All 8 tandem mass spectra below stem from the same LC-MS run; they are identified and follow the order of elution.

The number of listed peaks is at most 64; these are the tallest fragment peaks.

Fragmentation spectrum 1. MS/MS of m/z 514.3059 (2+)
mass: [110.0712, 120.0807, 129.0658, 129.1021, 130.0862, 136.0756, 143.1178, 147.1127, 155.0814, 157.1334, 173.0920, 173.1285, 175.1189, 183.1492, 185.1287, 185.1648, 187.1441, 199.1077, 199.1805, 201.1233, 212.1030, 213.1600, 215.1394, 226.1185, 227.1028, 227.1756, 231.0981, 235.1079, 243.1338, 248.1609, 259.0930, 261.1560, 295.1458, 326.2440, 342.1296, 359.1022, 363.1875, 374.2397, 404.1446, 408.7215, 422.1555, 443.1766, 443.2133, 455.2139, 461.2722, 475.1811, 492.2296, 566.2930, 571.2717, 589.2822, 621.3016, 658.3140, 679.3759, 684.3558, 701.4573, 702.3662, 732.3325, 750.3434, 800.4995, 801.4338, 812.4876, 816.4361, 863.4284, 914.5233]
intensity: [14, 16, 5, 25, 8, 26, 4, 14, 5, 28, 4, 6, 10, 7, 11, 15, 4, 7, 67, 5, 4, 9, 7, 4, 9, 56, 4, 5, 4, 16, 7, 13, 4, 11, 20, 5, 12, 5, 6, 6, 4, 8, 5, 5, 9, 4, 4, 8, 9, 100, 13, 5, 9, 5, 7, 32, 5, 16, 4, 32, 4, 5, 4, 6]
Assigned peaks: 147.1127 y1 +K | 248.1609 y2 +T | 363.1875 y3 +D | 492.2296 y4 +E | 589.2822 y5 +P | 295.1458 y5++ | 702.3662 y6 +L | 801.4338 y7 +V | 914.5233 y8 +L | 227.1756 b2 +LL | 326.2440 b3 +V | 129.1021 y1-H2O | 130.0862 y1-NH3 | 571.2717 y5-H2O | 684.3558 y6-H2O | 199.1805 a2 | 185.1648 internal LV-CO | 199.1077 internal PE-CO | 213.1600 internal LV | 227.1028 internal PE | 342.1296 internal PED | 443.1766 internal PEDT | 455.2139 internal LPED
Rank 1: LLVLPEDTK - 0.99
Likely interfering peptide: AIEEYAIEC[Carbamidomethyl]SLNK (3+, m/z 513.92): 185.1287 b2 | 261.1560 y2 | 374.2397 y3 | 443.2133 b4 | 461.2722 y4 | 621.3016 y5 | 750.3434 y6 | 863.4284 y7

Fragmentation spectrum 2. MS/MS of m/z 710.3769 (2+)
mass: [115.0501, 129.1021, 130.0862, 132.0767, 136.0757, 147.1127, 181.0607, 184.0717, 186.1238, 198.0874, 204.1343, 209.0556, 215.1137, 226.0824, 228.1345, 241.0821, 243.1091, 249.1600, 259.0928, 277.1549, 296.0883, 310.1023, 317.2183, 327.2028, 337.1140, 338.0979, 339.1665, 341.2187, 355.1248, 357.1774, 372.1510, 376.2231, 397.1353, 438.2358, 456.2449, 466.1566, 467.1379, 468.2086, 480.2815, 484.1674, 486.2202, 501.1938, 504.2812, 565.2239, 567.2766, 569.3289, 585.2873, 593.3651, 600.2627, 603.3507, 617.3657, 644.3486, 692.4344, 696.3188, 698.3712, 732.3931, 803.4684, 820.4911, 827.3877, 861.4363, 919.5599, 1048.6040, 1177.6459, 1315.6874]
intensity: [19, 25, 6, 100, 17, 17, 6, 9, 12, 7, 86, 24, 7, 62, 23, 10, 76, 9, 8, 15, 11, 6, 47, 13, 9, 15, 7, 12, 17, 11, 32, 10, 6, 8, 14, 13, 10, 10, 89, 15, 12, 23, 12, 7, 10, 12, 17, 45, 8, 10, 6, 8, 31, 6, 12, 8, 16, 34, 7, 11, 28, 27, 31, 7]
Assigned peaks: 147.1127 y1 +K | 204.1343 y2 +G | 317.2183 y3 +I | 480.2815 y4 +Y | 593.3651 y5 +I | 692.4344 y6 +V | 820.4911 y7 +Q | 919.5599 y8 +V | 1048.6040 y9 +E | 1177.6459 y10 +E | 243.1091 b2 +NQ | 372.1510 b3 +E | 501.1938 b4 +E | 600.2627 b5 +V | 827.3877 b7 +QV | 129.1021 y1-H2O | 130.0862 y1-NH3 | 186.1238 y2-H2O | 803.4684 y7-NH3 | 644.3486 y11-H2O++ | 226.0824 b2-NH3 | 355.1248 b3-NH3 | 484.1674 b4-NH3 | 215.1137 a2 | 228.1345 internal VQ | 241.0821 internal EE-H2O | 249.1600 internal IY-CO | 259.0928 internal EE | 277.1549 internal IY | 327.2028 internal VQV | 339.1665 internal EVQ-H2O | 341.2187 internal QVI | 357.1774 internal EVQ | 376.2231 internal VIY | 456.2449 internal EVQV | 486.2202 internal QEEV | 504.2812 internal QVIY | 136.0757 imm Y
Rank 1: NQEEVQVIYIGK - 0.99

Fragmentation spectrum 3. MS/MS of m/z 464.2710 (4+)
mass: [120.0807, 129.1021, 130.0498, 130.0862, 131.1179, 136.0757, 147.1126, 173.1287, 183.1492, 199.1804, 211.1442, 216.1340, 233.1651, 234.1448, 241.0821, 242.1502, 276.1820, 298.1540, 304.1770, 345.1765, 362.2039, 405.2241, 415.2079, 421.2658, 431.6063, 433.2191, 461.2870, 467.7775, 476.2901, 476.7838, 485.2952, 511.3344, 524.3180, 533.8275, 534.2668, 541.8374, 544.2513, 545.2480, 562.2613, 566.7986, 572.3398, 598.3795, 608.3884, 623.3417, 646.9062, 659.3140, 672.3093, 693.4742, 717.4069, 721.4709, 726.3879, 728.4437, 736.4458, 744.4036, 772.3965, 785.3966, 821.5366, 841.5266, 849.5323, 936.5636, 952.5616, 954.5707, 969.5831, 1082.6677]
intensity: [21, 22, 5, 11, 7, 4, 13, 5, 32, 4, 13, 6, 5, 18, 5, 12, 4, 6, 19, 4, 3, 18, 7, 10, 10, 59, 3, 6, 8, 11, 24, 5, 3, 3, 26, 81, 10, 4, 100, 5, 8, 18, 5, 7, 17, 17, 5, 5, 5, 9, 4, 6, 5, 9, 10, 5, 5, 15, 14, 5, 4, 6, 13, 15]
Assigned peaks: 147.1126 y1 +K | 234.1448 y2 +S | 362.2039 y3 +Q | 572.3398 y5 +PL | 728.4437 y6 +R | 841.5266 y7 +I | 421.2658 y7++ | 969.5831 y8 +Q | 485.2952 y8++ | 1082.6677 y9 +L | 541.8374 y9++ | 598.3795 y10++ +I | 646.9062 y11++ +P | 431.6063 y11+++ | 304.1770 b2 +RF | 433.2191 b3 +E | 562.2613 b4 +E | 659.3140 b5 +P | 772.3965 b6 +I | 129.1021 y1-H2O | 130.0862 y1-NH3 | 216.1340 y2-H2O | 345.1765 y3-NH3 | 952.5616 y8-NH3 | 476.2901 y8-H2O++ | 476.7838 y8-NH3++ | 415.2079 b3-H2O | 544.2513 b4-H2O | 276.1820 a2 | 405.2241 a3 | 534.2668 a4 | 744.4036 a6 | 183.1492 internal PI-CO | 211.1442 internal PI | 242.1502 internal LQ | 511.3344 internal LQIR | 721.4709 internal PILQIR | 120.0807 imm F
Rank 1: RFEEPILQIRPLQSK - 0.99

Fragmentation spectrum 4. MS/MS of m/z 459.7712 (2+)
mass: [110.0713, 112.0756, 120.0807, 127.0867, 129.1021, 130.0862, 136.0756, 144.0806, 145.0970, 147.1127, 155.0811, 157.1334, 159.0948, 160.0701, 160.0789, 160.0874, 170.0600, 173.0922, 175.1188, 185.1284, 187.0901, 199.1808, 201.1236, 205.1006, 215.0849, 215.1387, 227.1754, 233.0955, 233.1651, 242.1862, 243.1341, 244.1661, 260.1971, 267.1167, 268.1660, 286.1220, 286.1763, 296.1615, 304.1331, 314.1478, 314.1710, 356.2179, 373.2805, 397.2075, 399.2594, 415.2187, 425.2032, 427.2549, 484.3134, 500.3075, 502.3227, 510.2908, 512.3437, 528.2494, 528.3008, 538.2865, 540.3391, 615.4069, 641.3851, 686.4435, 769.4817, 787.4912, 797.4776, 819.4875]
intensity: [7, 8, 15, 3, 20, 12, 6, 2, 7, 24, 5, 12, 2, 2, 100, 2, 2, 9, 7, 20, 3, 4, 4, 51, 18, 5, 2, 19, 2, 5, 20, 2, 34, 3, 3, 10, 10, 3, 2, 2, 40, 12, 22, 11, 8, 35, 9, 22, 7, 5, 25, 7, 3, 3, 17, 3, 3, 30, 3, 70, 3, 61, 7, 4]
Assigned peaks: 147.1127 y1 +K | 260.1971 y2 +L | 373.2805 y3 +I | 502.3227 y4 +E | 615.4069 y5 +I | 686.4435 y6 +A | 787.4912 y7 +T | 233.0955 b2 +MT | 304.1331 b3 +A | 129.1021 y1-H2O | 130.0862 y1-NH3 | 242.1862 y2-H2O | 484.3134 y4-H2O | 769.4817 y7-H2O | 215.0849 b2-H2O | 286.1220 b3-H2O | 528.2494 b5-H2O | 205.1006 a2 | 145.0970 internal TA-CO | 155.0811 internal TA-H2O | 157.1334 internal AI-CO | 173.0922 internal TA | 185.1284 internal AI | 199.1808 internal IL-CO | 215.1387 internal IE-CO | 227.1754 internal IL | 243.1341 internal IE | 268.1660 internal TAI-H2O | 286.1763 internal TAI | 296.1615 internal AIE-H2O | 314.1710 internal AIE | 356.2179 internal IEI | 415.2187 internal TAIE | 427.2549 internal AIEI
Rank 1: MTAIEILK - 0.99

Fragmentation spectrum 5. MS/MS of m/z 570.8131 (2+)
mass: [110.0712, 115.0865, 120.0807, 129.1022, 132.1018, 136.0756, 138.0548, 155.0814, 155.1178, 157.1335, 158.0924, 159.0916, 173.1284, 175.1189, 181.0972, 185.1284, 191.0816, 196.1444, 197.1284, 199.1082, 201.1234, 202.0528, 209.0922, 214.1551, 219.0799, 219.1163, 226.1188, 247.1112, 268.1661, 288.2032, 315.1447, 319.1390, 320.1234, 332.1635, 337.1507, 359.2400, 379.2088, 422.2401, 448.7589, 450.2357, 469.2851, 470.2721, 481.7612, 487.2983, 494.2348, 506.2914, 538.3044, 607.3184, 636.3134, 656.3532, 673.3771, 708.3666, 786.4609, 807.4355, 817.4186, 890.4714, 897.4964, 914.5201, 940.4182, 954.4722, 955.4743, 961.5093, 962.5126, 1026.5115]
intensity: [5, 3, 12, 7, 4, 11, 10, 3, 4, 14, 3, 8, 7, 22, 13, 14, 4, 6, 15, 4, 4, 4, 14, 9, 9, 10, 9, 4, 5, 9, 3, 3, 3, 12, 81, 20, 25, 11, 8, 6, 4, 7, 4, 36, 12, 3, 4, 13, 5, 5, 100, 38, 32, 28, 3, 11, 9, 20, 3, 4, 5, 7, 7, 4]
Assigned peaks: 175.1189 y1 +R | 288.2032 y2 +I | 359.2400 y3 +A | 487.2983 y4 +Q | 673.3771 y5 +W | 786.4609 y6 +I | 914.5201 y7 +Q | 506.2914 y8++ +P | 158.0924 y1-NH3 | 469.2851 y4-H2O | 470.2721 y4-NH3 | 656.3532 y5-NH3 | 897.4964 y7-NH3 | 209.0922 b2-H2O | 337.1507 b3-H2O | 450.2357 b4-H2O | 636.3134 b5-H2O | 199.1082 a2 | 157.1335 internal AI-CO | 185.1284 internal AI | 226.1188 internal PQ | 315.1447 internal WQ | 159.0916 imm W
Rank 1: EPQIWQAIR - 0.99

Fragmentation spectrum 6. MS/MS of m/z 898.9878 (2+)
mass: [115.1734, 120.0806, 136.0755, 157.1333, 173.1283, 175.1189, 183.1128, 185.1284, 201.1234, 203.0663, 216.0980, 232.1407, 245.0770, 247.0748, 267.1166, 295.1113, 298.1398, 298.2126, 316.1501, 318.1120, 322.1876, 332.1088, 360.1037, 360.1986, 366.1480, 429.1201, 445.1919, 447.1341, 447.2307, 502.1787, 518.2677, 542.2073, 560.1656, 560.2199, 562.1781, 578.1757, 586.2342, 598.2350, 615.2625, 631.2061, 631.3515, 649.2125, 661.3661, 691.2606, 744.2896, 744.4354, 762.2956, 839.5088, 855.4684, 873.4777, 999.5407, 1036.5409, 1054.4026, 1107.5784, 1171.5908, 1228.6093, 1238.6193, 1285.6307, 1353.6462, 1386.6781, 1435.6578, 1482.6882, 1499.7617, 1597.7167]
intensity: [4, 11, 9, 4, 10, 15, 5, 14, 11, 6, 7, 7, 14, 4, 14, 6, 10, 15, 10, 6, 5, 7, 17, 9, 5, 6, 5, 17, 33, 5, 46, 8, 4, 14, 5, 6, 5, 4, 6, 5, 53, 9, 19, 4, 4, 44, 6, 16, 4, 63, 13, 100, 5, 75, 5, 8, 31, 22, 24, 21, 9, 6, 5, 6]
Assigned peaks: 175.1189 y1 +R | 839.5088 y8 | 999.5407 y9 +C[Carbamidomethyl] | 1171.5908 y11 +GD | 1228.6093 y12 +G | 1285.6307 y13 +G | 1386.6781 y14 +T | 1499.7617 y15 +L | 185.1284 b2 +LA | 298.2126 b3 +I | 157.1333 a2
Rank 1: LAILTGGGDC[Carbamidomethyl]PGLNAVIR - 0.90
Likely interfering peptide: LSDEDMAYEILASQGR (2+, m/z 899.42): 201.1234 b2 | 232.1407 y2 | 316.1501 b3 | 360.1986 y3 | 445.1919 b4 | 447.2307 y4 | 518.2677 y5 | 560.2199 b5 | 631.3515 y6 | 691.2606 b6 | 744.4354 y7 | 762.2956 b7 | 873.4777 y8 | 1036.5409 y9 | 1054.4026 b9 | 1107.5784 y10 | 1238.6193 y11 | 1353.6462 y12 | 1482.6882 y13 | 1597.7167 y14

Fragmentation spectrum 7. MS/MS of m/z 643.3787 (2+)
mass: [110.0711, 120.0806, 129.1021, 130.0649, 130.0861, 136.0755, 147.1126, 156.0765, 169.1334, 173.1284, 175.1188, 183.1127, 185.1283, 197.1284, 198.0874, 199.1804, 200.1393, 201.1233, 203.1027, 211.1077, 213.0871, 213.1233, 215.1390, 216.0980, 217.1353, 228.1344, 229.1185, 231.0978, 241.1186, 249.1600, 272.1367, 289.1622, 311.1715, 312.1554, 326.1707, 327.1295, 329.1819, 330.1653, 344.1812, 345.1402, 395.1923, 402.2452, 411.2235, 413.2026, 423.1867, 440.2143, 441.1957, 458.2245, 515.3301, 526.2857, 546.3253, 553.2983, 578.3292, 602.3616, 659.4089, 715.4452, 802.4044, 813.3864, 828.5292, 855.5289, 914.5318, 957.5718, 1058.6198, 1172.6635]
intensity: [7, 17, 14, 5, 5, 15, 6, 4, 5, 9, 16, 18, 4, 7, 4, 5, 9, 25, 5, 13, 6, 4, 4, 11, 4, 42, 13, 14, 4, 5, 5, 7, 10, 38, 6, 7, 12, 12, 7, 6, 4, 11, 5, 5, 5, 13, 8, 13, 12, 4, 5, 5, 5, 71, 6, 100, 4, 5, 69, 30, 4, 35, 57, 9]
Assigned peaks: 175.1188 y1 +R | 289.1622 y2 +N | 402.2452 y3 +L | 515.3301 y4 +L | 602.3616 y5 +S | 715.4452 y6 +I | 828.5292 y7 +I | 957.5718 y8 +E | 1058.6198 y9 +T | 1172.6635 y10 +N | 228.1344 b2 +LN | 329.1819 b3 +T | 458.2245 b4 +E | 272.1367 y2-NH3 | 211.1077 b2-NH3 | 311.1715 b3-H2O | 312.1554 b3-NH3 | 440.2143 b4-H2O | 441.1957 b4-NH3 | 553.2983 b5-H2O | 200.1393 a2 | 173.1284 internal IS-CO | 183.1127 internal IS-H2O | 198.0874 internal NT-H2O | 201.1233 internal IS | 203.1027 internal TE-CO | 213.0871 internal TE-H2O | 216.0980 internal NT | 231.0978 internal TE | 326.1707 internal TEI-H2O | 327.1295 internal NTE-H2O | 344.1812 internal TEI | 345.1402 internal NTE
Rank 1: LNTEIISLLNR - 0.99
Likely interfering peptide: DLTVPVLAGSALK (2+, m/z 642.38): 147.1126 y1 | 229.1185 b2 | 330.1653 b3 | 526.2857 b5 | 546.3253 y6 | 659.4089 y7 | 855.5289 y9

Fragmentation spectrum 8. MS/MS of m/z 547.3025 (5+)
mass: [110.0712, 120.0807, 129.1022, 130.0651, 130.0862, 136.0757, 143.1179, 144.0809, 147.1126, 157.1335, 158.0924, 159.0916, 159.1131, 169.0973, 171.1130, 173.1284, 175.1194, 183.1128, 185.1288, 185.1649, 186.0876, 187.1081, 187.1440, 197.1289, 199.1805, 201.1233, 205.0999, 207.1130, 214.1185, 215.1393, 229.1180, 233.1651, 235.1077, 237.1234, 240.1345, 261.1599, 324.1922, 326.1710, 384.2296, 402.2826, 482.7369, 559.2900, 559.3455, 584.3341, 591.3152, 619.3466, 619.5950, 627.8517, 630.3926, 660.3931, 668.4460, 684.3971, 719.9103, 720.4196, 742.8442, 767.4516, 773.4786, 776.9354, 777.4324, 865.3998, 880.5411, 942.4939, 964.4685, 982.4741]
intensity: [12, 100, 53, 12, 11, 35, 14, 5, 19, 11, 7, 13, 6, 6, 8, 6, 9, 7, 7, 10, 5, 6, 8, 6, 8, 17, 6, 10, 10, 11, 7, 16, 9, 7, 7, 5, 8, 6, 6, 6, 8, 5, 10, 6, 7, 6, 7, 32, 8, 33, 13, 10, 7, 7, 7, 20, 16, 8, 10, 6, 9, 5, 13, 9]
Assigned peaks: 147.1126 y1 +K | 402.2826 y3 +VR | 630.3926 y5 +VE | 767.4516 y6 +H | 384.2296 y6++ | 880.5411 y7 +L | 584.3341 y9++ +TW | 627.8517 y10++ +S | 684.3971 y11++ +L | 719.9103 y12++ +A | 776.9354 y13++ +N | 187.1081 b2 +VS | 982.4741 b11 | 129.1022 y1-H2O | 130.0862 y1-NH3 | 169.0973 b2-H2O | 964.4685 b11-H2O | 482.7369 b11-H2O++ | 159.1131 a2 | 214.1185 internal GVG | 110.0712 imm H | 159.0916 imm W | 777.4324 y13++ isotope
Rank 1: VSGGLHGVGMSVVNALSTWLHVEVRK - 0.90

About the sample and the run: Protein digestion was performed with trypsin. These are HCD spectra acquired on Orbitrap Exploris 480.